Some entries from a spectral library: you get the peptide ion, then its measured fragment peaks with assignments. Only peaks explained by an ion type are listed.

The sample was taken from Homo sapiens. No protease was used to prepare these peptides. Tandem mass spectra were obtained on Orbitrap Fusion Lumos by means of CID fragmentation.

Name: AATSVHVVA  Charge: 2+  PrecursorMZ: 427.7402
143.082; 3 = b2
189.124; 7 = y2
244.129; 4 = b3
324.677; 9 = b7-H2O 2+
347.698; 20 = y7-H2O 2+
356.703; 11 = y7 2+
374.211; 100 = b8-H2O 2+
383.216; 55 = b8 2+
524.320; 6 = y5
549.279; 5 = b6-H2O
567.287; 3 = b6
611.352; 8 = y6
648.347; 17 = b7-H2O
666.358; 9 = b7
712.400; 21 = y7
747.415; 5 = b8-H2O
765.426; 22 = b8
How sure: 99%

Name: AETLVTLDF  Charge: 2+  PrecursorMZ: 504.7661
263.102; 7 = y2-H2O
281.113; 50 = y2
330.166; 29 = internal TLD
394.197; 9 = y3
415.219; 3 = b4
477.233; 4 = y4-H2O
486.291; 6 = a5
514.287; 100 = b5
594.313; 4 = y5
615.336; 12 = b6
How sure: 99%

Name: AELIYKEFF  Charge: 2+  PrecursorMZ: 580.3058
173.092; 5 = a2
201.087; 14 = b2
313.155; 9 = y2
314.171; 31 = b3
399.260; 14 = a4
427.255; 30 = b4
480.265; 13 = y7 2+
497.766; 6 = b8 2+
590.318; 9 = b5
733.356; 100 = y5
846.440; 40 = y6
959.524; 42 = y7
994.525; 69 = b8
How sure: 99%

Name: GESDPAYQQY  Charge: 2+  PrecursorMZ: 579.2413
182.081; 15 = y1
389.130; 42 = b4
421.172; 16 = y3-NH3
438.198; 56 = y3
557.217; 32 = b6
601.261; 21 = y4
720.284; 100 = b7
769.352; 66 = y6
848.343; 24 = b8
How sure: 99%

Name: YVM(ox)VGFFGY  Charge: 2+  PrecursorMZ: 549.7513
182.081; 25 = y1
239.104; 24 = y2
386.171; 93 = y3
410.173; 32 = b3
509.243; 26 = b4
533.240; 21 = y4
566.264; 16 = b5
590.260; 32 = y5
689.328; 25 = y6
713.333; 100 = b6
860.394; 32 = b7
917.424; 18 = b8
How sure: 99%